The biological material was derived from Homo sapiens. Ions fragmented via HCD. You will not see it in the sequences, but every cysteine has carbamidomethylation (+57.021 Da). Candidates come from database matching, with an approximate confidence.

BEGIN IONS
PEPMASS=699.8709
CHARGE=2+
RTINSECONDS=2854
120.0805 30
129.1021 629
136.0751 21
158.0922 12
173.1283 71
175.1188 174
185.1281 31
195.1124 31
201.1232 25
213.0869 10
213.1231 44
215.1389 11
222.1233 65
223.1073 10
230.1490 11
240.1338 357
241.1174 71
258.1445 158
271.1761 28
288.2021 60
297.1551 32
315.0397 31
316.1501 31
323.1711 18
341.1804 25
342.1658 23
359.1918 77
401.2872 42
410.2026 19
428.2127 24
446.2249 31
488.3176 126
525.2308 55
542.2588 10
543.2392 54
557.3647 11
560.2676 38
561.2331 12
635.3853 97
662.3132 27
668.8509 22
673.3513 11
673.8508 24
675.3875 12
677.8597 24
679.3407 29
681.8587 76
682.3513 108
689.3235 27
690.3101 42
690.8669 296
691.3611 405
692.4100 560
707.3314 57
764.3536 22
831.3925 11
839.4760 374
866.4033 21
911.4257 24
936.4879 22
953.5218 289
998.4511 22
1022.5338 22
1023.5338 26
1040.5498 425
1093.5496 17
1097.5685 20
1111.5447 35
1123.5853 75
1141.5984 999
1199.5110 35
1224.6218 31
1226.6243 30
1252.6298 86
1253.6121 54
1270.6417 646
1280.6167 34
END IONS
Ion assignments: y10 1141.5984; y11 1270.6417; y6 692.4100; y9 1040.5498; parent-NH3++ 691.3611; y7 839.4760; b2-H2O 240.1338; parent-H2O++ 690.8669; y8 953.5218; y1 175.1188; b2 258.1445; y4 488.3176; y5 635.3853; y11-H2O 1252.6298; b3 359.1918; y10-H2O 1123.5853; b2-NH3 241.1174; internal-SL-CO 173.1283; y2 288.2021; b6 707.3314; b5-NH3 543.2392; y11-NH3 1253.6121; b6-NH3 690.3101; y3 401.2872; b5 560.2676; b10 1111.5447; b4 446.2249; b11 1224.6218; immonium F 120.0805; a6 679.3407; y2-NH3 271.1761; b6-H2O 689.3235; y9-NH3 1023.5338; b3-H2O 341.1804; internal-SL 201.1232; b8 911.4257; b4-H2O 428.2127; b3-NH3 342.1658; b7 764.3536; y9-H2O 1022.5338; b9 998.4511; y8-NH3 936.4879; y1-NH3 158.0922; y6-NH3 675.3875; a2 230.1490; b5-H2O 542.2588
Match: KETSNFGFSLLR
Estimated probability: 99%
Modifications: none; Calculated monoisotopic mass: 1397.7303 Da; Error: -2.2 ppm; Explained intensity: 80%; Cleavages seen: 11 of 11; Taxon: Homo sapiens; Order not shown by the fragments: none